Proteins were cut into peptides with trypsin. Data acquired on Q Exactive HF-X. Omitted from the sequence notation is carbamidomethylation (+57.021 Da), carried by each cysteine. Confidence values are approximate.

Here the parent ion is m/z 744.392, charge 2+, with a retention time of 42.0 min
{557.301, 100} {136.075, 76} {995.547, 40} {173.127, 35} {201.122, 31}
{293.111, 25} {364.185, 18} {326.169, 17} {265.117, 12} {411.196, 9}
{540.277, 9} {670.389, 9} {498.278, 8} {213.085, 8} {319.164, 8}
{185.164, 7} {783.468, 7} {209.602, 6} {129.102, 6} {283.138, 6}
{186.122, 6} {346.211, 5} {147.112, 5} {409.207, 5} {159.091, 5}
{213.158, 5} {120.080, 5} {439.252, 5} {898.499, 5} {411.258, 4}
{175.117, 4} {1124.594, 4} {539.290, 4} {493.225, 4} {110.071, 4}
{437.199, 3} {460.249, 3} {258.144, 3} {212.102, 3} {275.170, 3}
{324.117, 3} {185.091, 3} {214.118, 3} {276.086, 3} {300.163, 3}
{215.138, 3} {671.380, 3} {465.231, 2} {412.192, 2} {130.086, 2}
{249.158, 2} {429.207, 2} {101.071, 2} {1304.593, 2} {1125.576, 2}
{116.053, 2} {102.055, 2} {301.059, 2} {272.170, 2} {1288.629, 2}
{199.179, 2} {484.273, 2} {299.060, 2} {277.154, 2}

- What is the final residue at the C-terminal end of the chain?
  Lysine [K].

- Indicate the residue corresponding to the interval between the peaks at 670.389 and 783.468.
  The peaks are 113.079 apart, matching leucine or isoleucine (L/I) with residue mass 113.084.

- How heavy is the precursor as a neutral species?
  Multiplying (m/z − 1.00728) by 2 gives a neutral mass of 1486.769 Da.

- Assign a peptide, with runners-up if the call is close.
  SLYEPDLIPNAQK
Match confidence: high
Not ruled out: none found

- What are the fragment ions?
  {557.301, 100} [y5+] {136.075, 76} [immonium Y] {995.547, 40} [y9+] {173.127, 35} [a2+] {201.122, 31} [b2+]
{293.111, 25} [int. YE] {364.185, 18} [b3+] {326.169, 17} [int. PDL] {265.117, 12} [int. YE-CO] {411.196, 9} [int. PNAQ]
{540.277, 9} [y5-NH3+] {670.389, 9} [y6+] {498.278, 8} [y9++] {213.085, 8} [int. PD] {319.164, 8} [unassigned]
{185.164, 7} [unassigned] {783.468, 7} [y7+] {209.602, 6} [unassigned] {129.102, 6} [y1-H2O+] {283.138, 6} [int. PNA]
{186.122, 6} [unassigned] {346.211, 5} [y3+] {147.112, 5} [y1+] {409.207, 5} [unassigned] {159.091, 5} [unassigned]
{213.158, 5} [unassigned] {120.080, 5} [unassigned] {439.252, 5} [int. PDLI] {898.499, 5} [y8+] {411.258, 4} [unassigned]
{175.117, 4} [unassigned] {1124.594, 4} [y10+] {539.290, 4} [unassigned] {493.225, 4} [b4+] {110.071, 4} [unassigned]
{437.199, 3} [unassigned] {460.249, 3} [y4+] {258.144, 3} [y2-NH3+] {212.102, 3} [int. PN] {275.170, 3} [y2+]
{324.117, 3} [unassigned] {185.091, 3} [int. PD-CO] {214.118, 3} [unassigned] {276.086, 3} [unassigned] {300.163, 3} [unassigned]
{215.138, 3} [unassigned] {671.380, 3} [unassigned] {465.231, 2} [a4+] {412.192, 2} [unassigned] {130.086, 2} [y1-NH3+]
{249.158, 2} [int. LY-CO] {429.207, 2} [unassigned] {101.071, 2} [immonium Q] {1304.593, 2} [unassigned] {1125.576, 2} [unassigned]
{116.053, 2} [unassigned] {102.055, 2} [immonium E] {301.059, 2} [unassigned] {272.170, 2} [unassigned] {1288.629, 2} [unassigned]
{199.179, 2} [unassigned] {484.273, 2} [unassigned] {299.060, 2} [unassigned] {277.154, 2} [int. LY]